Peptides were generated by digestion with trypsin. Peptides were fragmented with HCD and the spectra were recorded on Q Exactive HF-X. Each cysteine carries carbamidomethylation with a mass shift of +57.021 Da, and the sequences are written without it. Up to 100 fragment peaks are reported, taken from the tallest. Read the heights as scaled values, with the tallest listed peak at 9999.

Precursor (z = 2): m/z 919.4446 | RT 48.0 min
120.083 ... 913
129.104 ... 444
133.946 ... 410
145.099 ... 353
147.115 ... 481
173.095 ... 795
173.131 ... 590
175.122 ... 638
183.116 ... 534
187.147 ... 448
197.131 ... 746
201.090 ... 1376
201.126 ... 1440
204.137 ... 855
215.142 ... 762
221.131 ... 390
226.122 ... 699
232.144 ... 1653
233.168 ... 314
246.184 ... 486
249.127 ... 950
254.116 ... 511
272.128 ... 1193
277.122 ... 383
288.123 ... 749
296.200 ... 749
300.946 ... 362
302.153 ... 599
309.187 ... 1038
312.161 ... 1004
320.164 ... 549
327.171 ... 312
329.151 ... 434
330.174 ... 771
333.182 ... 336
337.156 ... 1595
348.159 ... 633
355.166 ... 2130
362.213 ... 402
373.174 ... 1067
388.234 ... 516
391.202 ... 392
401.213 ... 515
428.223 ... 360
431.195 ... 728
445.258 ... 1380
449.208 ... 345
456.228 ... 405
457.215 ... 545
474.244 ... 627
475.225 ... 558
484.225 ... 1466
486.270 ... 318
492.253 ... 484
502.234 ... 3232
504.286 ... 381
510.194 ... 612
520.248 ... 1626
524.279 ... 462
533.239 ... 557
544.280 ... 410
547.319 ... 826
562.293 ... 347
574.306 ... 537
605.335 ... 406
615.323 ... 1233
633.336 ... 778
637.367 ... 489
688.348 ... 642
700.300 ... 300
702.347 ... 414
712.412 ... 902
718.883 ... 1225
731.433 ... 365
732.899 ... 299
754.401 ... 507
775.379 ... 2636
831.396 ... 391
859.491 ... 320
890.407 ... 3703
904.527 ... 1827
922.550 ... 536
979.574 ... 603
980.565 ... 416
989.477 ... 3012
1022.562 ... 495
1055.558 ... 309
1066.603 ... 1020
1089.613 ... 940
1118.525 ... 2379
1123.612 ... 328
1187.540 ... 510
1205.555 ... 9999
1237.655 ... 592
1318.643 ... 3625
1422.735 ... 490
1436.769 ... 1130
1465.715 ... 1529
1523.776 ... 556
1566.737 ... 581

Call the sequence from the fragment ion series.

Precursor: m/z 919.4446; charge: 2+; neutral mass: 1836.875 Da.

y ladder, read from the C-terminal end, beginning with water plus a proton (19.018):
y1 175.122: +156.104 = R
y2 232.144: +57.022 = G
y? 388.234: +156.090 = tentatively R, or G + V, order unknown
y? 445.258: +57.024 = G
y? 574.306: +129.048 = E
y? 688.348: +114.042 = N
y? 775.379: +87.031 = S
y? 890.407: +115.028 = D
y? 989.477: +99.070 = V
y? 1118.525: +129.048 = E
y? 1205.555: +87.030 = S
y? 1318.643: +113.088 = L/I
y? 1465.715: +147.072 = F
The last y ion falls 372.17 short of MH+, which corresponds to a mass that would fit W + W

b ladder from the N-terminus, baseline proton = 1.007:
b2 201.090: +200.083 = tentatively A + E, order unknown
b3 272.128: +71.038 = A
b4 373.174: +101.046 = T
b5 520.248: +147.074 = F
b6 633.336: +113.088 = L/I

Putting the steps together: (200.083 Da)ATFLSEVDSNEG(156.090 Da)GR. This is not a full sequence. Each L may be isoleucine.

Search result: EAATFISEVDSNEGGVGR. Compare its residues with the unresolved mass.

Gap 200.083 -> EA (200.080)
Gap 156.090 -> GV (156.090)
Peptide mass: 1836.849 Da (calculated).

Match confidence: 0.99
Interpreted peaks: 175.122 -> y1 +R, 232.144 -> y2 +G, 388.234 -> y4 +GV, 445.258 -> y5 +G, 574.306 -> y6 +E, 688.348 -> y7 +N, 775.379 -> y8 +S, 890.407 -> y9 +D, 989.477 -> y10 +V, 1118.525 -> y11 +E, 1205.555 -> y12 +S, 1318.643 -> y13 +I, 1465.715 -> y14 +F, 201.090 -> b2 +EA, 272.128 -> b3 +A, 373.174 -> b4 +T, 520.248 -> b5 +F, 633.336 -> b6 +I, 1187.540 -> y12-H2O, 254.116 -> b3-H2O, 355.166 -> b4-H2O, 502.234 -> b5-H2O, 615.323 -> b6-H2O, 831.396 -> b8-H2O, 173.095 -> a2, 492.253 -> a5, 605.335 -> a6, 221.131 -> internal TF-CO, 249.127 -> internal TF, 302.153 -> internal ATF-H2O, 320.164 -> internal ATF, 362.213 -> internal TFI, 391.202 -> internal AATF, 120.083 -> imm. F
Likely co-fragmented peptide: LSEAPSYGQPAVIYDVK/2 at m/z 918.99, with 147.115 -> y1, 201.126 -> b2, 246.184 -> y2, 524.279 -> y4, 637.367 -> y5, 904.527 -> y8, 1089.613 -> y10, 1436.769 -> y13